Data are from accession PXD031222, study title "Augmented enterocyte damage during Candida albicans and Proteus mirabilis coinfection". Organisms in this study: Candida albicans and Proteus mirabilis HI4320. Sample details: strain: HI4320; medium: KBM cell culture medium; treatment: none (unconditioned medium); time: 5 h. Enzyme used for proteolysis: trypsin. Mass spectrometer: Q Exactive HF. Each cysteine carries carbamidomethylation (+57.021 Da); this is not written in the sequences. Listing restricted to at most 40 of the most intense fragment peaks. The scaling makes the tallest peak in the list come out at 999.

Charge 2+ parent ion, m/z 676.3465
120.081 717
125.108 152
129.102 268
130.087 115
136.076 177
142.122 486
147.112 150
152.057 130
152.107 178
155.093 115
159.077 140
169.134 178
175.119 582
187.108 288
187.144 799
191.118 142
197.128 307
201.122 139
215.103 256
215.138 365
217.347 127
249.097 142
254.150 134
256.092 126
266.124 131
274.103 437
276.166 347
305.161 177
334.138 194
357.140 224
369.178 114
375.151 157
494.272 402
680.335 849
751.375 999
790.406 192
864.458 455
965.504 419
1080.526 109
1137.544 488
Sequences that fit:
1. LTGDTLAGETAFR: 0.99
PTMs: none | Calculated monoisotopic mass: 1350.6779 Da | Share of listed intensity explained: 65% | From protein: Alanine--tRNA ligase (alaS, B4EUV7) | Protein's organism: Proteus mirabilis | Observed mass: 1350.678 Da | Residues whose order the peaks leave open: L1-T2, G8-E9, T10-F12
Peak annotations: [(120.081, "immonium F"), (159.077, "internal TG"), (175.119, "y1"), (187.144, "a2"), (197.128, "b2-18"), (215.138, "b2"), (254.150, "b3-18"), (256.092, "internal TGD-18"), (274.103, "internal TGD"), (305.161, "y2-17"), (369.178, "b4-18"), (375.151, "internal TGDT"), (494.272, "y4"), (680.335, "y6"), (751.375, "y7"), (864.458, "y8"), (965.504, "y9"), (1080.526, "y10"), (1137.544, "y11")]